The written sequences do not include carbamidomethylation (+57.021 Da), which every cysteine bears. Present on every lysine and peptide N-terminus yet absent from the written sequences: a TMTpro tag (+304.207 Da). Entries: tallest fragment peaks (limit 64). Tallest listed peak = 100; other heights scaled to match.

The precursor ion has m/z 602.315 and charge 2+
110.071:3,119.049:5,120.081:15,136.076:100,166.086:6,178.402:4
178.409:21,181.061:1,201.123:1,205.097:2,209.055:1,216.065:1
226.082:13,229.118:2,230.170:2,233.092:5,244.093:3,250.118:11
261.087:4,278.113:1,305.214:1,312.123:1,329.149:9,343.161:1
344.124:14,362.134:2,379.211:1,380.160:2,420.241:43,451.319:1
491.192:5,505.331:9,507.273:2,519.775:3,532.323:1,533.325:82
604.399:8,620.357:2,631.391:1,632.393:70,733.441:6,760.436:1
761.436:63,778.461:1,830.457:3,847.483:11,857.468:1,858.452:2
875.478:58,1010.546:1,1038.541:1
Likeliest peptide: DIVENYF
ID confidence: very strong
Modified residues: only the fixed ones | Chemical formula: C50[13C]7H83N9[15N]2O17 | Calculated monoisotopic mass: 1202.6144 Da | Backbone bonds with an ion: 6 of 6 | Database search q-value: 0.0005 | Protein: Transcription intermediary factor 1-beta (TRIM28, Q13263) | Position in protein: 128-134 | Termini: one end was not made by the enzyme
Identified fragments: 136.076 Y immonium, 533.325 b2, 632.393 b3, 761.436 b4, 875.478 b5, 420.241 b1, 120.081 F immonium, 226.082 int. EN-H2O, 250.118 int. NY-CO, 847.483 a5, 505.331 a2, 329.149 y2, 604.399 a3, 733.441 a4, 166.086 y1, 244.093 int. EN, 229.118 int. VE, 858.452 b5-NH3, 305.214 whole tag, 201.123 int. VE-CO, 1010.546 a6, 343.161 int. VEN, 1038.541 b6, 857.468 b5-H2O, 278.113 int. NY

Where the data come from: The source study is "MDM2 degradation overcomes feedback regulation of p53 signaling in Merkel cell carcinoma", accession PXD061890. The specimen is from Homo sapiens. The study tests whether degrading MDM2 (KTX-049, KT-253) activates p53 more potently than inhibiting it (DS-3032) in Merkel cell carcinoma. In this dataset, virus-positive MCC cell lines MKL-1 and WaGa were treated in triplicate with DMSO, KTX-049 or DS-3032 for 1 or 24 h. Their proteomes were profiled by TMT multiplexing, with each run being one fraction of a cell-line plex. The enzyme used for digestion was trypsin. Instrument: Orbitrap Fusion Lumos, HCD.